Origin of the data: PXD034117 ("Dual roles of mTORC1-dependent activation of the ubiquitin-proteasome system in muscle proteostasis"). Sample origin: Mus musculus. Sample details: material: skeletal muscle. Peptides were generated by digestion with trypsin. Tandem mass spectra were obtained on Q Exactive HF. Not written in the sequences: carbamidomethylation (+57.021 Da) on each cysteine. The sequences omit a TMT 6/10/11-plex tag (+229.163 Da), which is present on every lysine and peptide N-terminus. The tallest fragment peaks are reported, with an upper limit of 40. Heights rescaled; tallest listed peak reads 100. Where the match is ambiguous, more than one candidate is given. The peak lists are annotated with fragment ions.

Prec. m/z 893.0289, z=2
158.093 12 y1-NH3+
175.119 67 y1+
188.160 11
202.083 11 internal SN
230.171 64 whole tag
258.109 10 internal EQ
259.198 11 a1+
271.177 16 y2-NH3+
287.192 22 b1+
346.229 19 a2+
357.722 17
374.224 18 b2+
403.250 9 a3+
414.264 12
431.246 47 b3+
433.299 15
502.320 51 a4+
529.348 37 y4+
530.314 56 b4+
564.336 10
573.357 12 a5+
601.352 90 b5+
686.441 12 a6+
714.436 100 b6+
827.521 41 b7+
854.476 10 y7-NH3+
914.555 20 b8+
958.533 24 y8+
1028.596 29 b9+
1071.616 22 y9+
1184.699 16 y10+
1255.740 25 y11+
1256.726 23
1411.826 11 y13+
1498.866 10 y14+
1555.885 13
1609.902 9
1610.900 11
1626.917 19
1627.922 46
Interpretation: GSGVALLSNVEQLLR (prob. 0.99)
Modifications: only the fixed ones
Intensity explained: 82%
Backbone bonds with an ion: 11 of 14
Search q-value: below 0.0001
Source protein: Trimeric intracellular cation channel type A (Tmem38a, Q3TMP8)
Location: 156-170
Neutral mass: 1784.043 Da
Order not shown by the fragments: V10-E11, Q12-L14